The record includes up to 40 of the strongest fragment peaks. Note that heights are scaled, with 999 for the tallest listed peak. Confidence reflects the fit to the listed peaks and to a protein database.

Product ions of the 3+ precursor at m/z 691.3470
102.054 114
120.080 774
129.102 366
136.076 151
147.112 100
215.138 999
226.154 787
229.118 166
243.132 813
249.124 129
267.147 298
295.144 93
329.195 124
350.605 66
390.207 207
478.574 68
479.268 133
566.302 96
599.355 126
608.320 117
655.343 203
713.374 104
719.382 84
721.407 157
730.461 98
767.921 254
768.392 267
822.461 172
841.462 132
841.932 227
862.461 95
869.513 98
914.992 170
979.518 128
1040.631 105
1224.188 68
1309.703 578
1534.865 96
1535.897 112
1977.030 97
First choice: LEFFPKPN(deam)EFTLENFAK
Probability: 85%
PTMs: deamidation on N8; Chemical formula: C100H142N20O28; Calculated monoisotopic mass: 2071.0302 Da; Mass error: -5.3 ppm; Share of listed intensity explained: 49%; Bond coverage: 5 of 16; Protein: Aromatase (CYP19A1, P11511); Position in protein: 404-420; Protein's organism: Homo sapiens; Precursor neutral mass: 2071.019 Da; Order taken from the database: L1-E2, P5-E13, N14-A16
Interpreted peaks:
- imm. E, 102.054
- imm. F, 120.080
- y1-H2O+, 129.102
- y1+, 147.112
- a2+, 215.138
- b2+, 243.132
- int. FT, 249.124
- int. FF, 295.144
- b3+, 390.207
- y4+, 479.268
- y13++, 768.392
- b7-H2O+, 841.462
- y14++, 841.932

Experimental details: Source species: Homo sapiens. Protease: trypsin. The method of fragmentation was HCD.